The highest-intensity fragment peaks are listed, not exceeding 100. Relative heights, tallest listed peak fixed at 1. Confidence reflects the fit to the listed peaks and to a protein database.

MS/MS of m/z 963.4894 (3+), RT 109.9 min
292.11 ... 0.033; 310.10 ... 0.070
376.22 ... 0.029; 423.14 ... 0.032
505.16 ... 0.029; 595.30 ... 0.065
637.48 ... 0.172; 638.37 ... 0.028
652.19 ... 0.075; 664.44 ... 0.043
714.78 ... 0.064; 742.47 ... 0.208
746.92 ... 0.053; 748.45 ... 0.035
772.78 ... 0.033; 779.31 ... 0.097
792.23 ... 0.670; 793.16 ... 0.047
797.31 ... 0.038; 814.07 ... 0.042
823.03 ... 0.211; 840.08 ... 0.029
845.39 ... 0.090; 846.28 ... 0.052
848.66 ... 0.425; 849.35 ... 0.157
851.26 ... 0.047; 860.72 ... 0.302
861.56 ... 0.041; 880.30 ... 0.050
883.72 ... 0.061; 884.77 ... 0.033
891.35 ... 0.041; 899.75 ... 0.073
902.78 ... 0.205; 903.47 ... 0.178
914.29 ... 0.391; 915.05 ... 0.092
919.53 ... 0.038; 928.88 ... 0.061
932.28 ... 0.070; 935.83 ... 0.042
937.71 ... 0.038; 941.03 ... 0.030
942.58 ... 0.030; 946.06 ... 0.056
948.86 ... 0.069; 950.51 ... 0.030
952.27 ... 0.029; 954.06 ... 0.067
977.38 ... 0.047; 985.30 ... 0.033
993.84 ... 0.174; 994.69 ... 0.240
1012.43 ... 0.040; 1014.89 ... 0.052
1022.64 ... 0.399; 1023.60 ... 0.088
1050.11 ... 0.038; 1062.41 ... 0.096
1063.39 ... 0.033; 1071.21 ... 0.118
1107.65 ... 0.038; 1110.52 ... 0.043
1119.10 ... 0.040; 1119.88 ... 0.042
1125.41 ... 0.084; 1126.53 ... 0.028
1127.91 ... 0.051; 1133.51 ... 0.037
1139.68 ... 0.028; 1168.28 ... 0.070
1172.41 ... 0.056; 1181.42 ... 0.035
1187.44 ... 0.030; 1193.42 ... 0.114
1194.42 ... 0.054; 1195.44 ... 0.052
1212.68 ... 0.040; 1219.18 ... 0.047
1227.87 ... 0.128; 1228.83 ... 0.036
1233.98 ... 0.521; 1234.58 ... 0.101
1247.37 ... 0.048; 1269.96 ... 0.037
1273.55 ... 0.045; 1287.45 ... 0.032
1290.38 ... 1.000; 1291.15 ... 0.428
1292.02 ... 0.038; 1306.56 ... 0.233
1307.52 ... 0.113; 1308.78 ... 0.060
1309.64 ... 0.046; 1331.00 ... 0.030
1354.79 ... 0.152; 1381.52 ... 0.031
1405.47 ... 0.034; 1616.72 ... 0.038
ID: (tmt)-DHLPPPEEEPLVLMC(cam)GPPPMIQY (firm, 99%)
Modified residues: a TMT 6/10/11-plex tag on the N-terminus and carbamidomethylation on C15
Chemical formula: C128[13C]4H203N28[15N]O37S3
Theoretical neutral mass: 2887.4161 Da
Precursor error: +10.5 ppm
Intensity explained: 51%
Cleavages seen: 12 of 22
Protein match: NADH-cytochrome b5 reductase 3 (CYB5R3, P00387)
Residues: 260-282
Cleavage: one end was not made by the enzyme
Marked peaks:
310.10  y2
423.14  y3
748.45  y6
845.39  y7
1062.41  y9
1193.42  y10
1306.56  y11
595.30  b3
1273.55  b9
637.48  b9++
742.47  b11++
792.23  b12++
848.66  b13++
914.29  b14++
993.84  b15++
1022.64  b16++
1071.21  b17++
1168.28  b19++
1233.98  b20++
1290.38  b21++
292.11  y2-H2O
846.28  y7 M+1
1063.39  y9 M+1
1194.42  y10 M+1
1307.52  y11 M+1

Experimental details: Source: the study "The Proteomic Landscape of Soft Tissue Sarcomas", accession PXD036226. The sample derives from Homo sapiens. Sample details: material: formalin-fixed paraffin-embedded tumour tissue; clinical group: soft tissue sarcoma; mixed: 10 sarcoma patient samples plus pooled reference; fraction: high-pH fraction 04. Proteins were digested with trypsin. The fragmentation method was CID, and the measurements were made on Orbitrap Fusion Lumos. Expect fragment mass errors of up to 0.5 m/z.